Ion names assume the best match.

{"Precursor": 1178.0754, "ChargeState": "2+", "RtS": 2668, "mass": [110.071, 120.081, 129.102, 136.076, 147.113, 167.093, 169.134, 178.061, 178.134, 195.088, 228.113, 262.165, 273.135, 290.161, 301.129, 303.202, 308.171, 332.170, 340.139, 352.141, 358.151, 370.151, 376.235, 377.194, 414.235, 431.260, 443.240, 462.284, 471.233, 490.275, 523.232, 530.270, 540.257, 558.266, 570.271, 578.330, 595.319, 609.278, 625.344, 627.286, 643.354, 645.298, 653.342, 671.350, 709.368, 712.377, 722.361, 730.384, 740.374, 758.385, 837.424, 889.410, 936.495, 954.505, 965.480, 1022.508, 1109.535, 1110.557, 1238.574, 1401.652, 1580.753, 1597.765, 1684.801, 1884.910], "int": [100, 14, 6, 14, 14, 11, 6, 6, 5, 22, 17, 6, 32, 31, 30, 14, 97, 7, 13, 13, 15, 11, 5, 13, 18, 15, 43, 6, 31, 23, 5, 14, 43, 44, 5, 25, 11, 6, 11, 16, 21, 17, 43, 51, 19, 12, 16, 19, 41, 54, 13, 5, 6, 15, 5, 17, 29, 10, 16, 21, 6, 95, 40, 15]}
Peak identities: 147.11 -> y1 +K, 303.20 -> y3 +GV, 431.26 -> y4 +Q, 578.33 -> y5 +F, 709.37 -> y6 +M, 837.42 -> y7 +Q, 965.48 -> y8 +Q, 1022.51 -> y9 +G, 1109.54 -> y10 +S, 1238.57 -> y11 +E, 1401.65 -> y12 +Y, 1597.77 -> y14 +PV, 1684.80 -> y15 +S, 1884.91 -> y17 +SL, 308.17 -> b3 +LGH, 471.23 -> b4 +Y, 558.27 -> b5 +S, 671.35 -> b6 +L, 758.39 -> b7 +S, 954.51 -> b9 +PV, 889.41 -> b16^2, 129.10 -> y1-H2O, 414.24 -> y4-NH3, 1580.75 -> y14-NH3, 290.16 -> b3-H2O, 540.26 -> b5-H2O, 653.34 -> b6-H2O, 740.37 -> b7-H2O, 936.50 -> b9-H2O, 443.24 -> a4, 530.27 -> a5, 643.35 -> a6, 730.38 -> a7, 167.09 -> internal GH-CO, 195.09 -> internal GH, 273.14 -> internal HY-CO, 301.13 -> internal HY, 358.15 -> internal GHY, 110.07 -> imm. H, 120.08 -> imm. F, 136.08 -> imm. Y
Suggested sequence: LGHYSLSPVYESGQQMFQGVK, confident
Chemical formula: C106H159N27O32S
Calculated monoisotopic mass: 2354.1365 Da
Precursor mass error: -0.1 ppm
Share of listed intensity explained: 83%
Protein match: Kallikrein-5 (KLK5, Q9Y337)
Location: 118-138
Taxon: Homo sapiens
Residues whose order the peaks leave open: L1-H3, P8-V9, G19-V20

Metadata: The sample was prepared from Homo sapiens. The sample was digested using trypsin. Frag. method: HCD.